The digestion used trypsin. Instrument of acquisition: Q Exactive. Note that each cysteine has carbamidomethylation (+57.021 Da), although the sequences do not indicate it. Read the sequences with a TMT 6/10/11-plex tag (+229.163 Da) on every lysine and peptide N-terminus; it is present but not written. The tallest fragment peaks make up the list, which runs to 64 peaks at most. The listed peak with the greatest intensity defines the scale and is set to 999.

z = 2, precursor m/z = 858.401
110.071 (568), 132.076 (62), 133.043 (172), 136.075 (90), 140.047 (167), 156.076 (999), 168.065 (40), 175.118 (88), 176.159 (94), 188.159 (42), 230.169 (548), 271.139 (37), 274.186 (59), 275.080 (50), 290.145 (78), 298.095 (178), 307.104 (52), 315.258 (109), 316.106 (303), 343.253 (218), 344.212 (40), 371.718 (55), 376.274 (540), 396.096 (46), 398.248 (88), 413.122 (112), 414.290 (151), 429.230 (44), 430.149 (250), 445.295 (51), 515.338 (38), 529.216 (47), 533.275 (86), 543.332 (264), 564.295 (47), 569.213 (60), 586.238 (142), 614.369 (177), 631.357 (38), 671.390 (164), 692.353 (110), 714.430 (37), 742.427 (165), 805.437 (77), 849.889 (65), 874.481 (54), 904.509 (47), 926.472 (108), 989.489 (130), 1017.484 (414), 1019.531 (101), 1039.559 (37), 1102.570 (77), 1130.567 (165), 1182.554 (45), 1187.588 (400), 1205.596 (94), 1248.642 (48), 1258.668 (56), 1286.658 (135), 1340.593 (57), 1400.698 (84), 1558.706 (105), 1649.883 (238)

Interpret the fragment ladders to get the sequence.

The precursor's neutral mass is 1714.787 Da, given m/z 858.401 and charge 2+.

Reading from the C-terminal end, the y series starts at water plus a proton (19.018):
y1 156.076: +137.058 = H
y2 316.106: +160.030 = C(+57.02)
y3 430.149: +114.043 = N
y4 529.216: +99.067 = V
y5 586.238: +57.022 = G
Going from the last y ion to the whole peptide (MH+): 1129.56 = an unread stretch

The b ions, taken from the N-terminus, build up from a proton (1.007):
b1 343.253: +342.246 = L/I with the terminal +229.16
b2 414.290: +71.037 = A
b3 543.332: +129.042 = E
b4 614.369: +71.037 = A
b5 671.390: +57.021 = G
b6 742.427: +71.037 = A
b8 1017.484: +275.057 = a gap consistent with C(+57.02) + D
b9 1130.567: +113.083 = L/I
b10 1187.588: +57.021 = G
b11 1286.658: +99.070 = V
b12 1400.698: +114.040 = N
Difference between MH+ less water and the last b ion: 297.09 = a gap consistent with C(+57.02) + H

Combined: LAEAGA<275.057>LGVNCH. These steps give only the mass of each gap. Each L may be isoleucine.

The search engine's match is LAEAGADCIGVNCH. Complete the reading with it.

Gap 275.057 -> DC[Carbamidomethyl] (275.058)
The whole peptide comes to 1714.797 Da, against 1714.787 measured.

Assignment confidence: 99%
Assignments: 156.076 (y1); 316.106 (y2); 430.149 (y3); 529.216 (y4); 586.238 (y5); 343.253 (b1); 414.290 (b2); 543.332 (b3); 614.369 (b4); 671.390 (b5); 742.427 (b6); 1017.484 (b8); 1130.567 (b9); 1187.588 (b10); 1286.658 (b11); 1400.698 (b12); 298.095 (y2-H2O); 413.122 (y3-NH3); 569.213 (y5-NH3); 315.258 (a1); 515.338 (a3); 714.430 (a6); 989.489 (a8); 1102.570 (a9); 1258.668 (a11); 849.889 (prec-NH3++); 271.139 (int GVN); 275.080 (int NC); 110.071 (immonium H); 133.043 (immonium C(cam)); 230.169 (intact tag)